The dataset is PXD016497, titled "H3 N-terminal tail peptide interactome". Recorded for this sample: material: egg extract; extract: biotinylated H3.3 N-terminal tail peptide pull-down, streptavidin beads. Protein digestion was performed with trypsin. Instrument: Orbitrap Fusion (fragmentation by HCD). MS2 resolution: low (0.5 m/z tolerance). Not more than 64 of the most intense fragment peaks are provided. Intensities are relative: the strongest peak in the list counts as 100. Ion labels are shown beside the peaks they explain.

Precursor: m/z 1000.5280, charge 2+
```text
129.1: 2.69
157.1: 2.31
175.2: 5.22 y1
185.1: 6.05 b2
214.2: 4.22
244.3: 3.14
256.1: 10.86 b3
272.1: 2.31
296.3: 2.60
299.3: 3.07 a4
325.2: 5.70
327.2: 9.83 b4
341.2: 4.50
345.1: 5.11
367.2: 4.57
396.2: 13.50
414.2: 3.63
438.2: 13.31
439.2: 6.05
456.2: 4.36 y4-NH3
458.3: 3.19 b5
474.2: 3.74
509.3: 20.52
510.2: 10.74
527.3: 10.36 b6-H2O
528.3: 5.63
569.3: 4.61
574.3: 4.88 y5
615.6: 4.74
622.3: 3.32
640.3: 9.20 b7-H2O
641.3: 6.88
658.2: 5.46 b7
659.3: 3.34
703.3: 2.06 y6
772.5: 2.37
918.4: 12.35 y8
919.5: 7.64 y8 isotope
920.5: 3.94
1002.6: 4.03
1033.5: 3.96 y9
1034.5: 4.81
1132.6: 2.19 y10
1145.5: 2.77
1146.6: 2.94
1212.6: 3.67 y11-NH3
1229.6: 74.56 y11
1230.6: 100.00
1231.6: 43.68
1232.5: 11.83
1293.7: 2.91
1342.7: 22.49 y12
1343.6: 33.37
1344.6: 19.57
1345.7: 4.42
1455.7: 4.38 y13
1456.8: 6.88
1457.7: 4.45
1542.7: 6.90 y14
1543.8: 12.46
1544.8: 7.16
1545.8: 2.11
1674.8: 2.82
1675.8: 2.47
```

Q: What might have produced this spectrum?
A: LAAAMSILPVDSQETAVQR [0.99]

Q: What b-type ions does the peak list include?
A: b2, b3, b4, b5 and b7.

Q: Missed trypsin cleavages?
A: There are none.

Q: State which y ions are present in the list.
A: y1, y5, y6, y8, y9, y10, y11, y12, y13 and y14.

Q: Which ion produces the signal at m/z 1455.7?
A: The ion at m/z 1455.7 is y13, corresponding to the last 13 residues (ILPVDSQETAVQR), charge 1+.